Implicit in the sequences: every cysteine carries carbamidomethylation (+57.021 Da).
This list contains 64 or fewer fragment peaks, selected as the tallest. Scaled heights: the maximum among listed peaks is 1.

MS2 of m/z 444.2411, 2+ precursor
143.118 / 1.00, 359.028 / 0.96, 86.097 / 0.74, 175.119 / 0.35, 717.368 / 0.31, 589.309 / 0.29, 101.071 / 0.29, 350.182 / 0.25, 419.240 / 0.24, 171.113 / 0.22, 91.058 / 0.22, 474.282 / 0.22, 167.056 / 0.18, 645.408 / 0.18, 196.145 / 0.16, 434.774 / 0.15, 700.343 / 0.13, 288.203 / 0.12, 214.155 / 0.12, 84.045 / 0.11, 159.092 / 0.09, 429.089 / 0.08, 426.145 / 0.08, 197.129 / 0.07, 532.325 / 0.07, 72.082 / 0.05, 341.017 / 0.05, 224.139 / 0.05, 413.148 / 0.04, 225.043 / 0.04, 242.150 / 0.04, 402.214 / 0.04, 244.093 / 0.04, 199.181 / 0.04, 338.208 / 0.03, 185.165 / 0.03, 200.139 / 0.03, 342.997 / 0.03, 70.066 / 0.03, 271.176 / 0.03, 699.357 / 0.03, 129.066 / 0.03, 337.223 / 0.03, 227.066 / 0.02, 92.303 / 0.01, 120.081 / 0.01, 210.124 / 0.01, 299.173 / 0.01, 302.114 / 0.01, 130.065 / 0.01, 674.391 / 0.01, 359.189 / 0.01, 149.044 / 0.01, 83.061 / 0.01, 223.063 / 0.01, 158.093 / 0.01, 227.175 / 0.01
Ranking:
- GLQDWLR, probability 0.99
Modifications: none; Formula: C40H62N12O11; Theoretical neutral mass: 886.4661 Da; Matched intensity: 59%; Backbone bonds with an ion: 5 of 6; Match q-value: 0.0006; Organism: Mus musculus; Observed mass: 886.468 Da; Residues the ladder does not order: G1-L2
Fragment annotation: a2 = 143.12 | immonium L/I = 86.10 | y1 = 175.12 | y5 = 717.37 | y4 = 589.31 | immonium Q = 101.07 | y5-H2O²⁺ = 350.18 | b2 = 171.11 | y3 = 474.28 | y5-NH3 = 700.34 | y2 = 288.20 | int(LQ-CO) = 214.16 | immonium Q-NH3 = 84.05 | immonium W = 159.09 | int(LQ) = 242.15 | int(QD) = 244.09 | a3 = 271.18 | y5-H2O = 699.36 | b3 = 299.17 | int(DW) = 302.11 | y5²⁺ = 359.19 | y1-NH3 = 158.09

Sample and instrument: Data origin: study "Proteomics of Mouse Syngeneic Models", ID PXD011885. The material is from Mus musculus. Recorded for this sample: strain: CT26; tumor type: colorectal cancer; extract: membrane-enriched fraction. Protein cleavage by trypsin. Run on Q Exactive, fragmented with HCD.